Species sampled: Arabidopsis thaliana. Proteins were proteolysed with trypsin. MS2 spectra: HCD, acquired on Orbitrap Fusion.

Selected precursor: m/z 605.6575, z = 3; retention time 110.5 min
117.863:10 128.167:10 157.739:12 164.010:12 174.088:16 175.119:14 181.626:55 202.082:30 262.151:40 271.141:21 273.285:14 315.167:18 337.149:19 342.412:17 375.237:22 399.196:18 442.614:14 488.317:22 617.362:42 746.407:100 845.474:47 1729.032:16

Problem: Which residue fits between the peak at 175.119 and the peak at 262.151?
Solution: Measured gap 87.032 versus residue mass 87.032: a match to serine (S).

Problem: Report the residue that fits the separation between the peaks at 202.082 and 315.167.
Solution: The spacing of 113.085 matches leucine or isoleucine (L/I), whose residue mass is 113.084.

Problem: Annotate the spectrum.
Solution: y1 175.119; y2 262.151; y3 375.237; y4 488.317; y5 617.362; y6 746.407; y7 845.474; b2 202.082; b3 315.167; a2 174.088; internal-VGN 271.141; internal-VGNQ 399.196

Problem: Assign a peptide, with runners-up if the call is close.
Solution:
1. NSLSGIVGNQVEELLSR (prob. 99%)

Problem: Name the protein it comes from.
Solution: Homer protein (AXX17_At4g27900, A0A178UWF6), residues 63 to 79 (not unique: other genes encoding it, 2).

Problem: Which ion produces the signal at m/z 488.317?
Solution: The ion observed at m/z 488.317 is y4. It represents the last 4 residues (LLSR), charge 1+.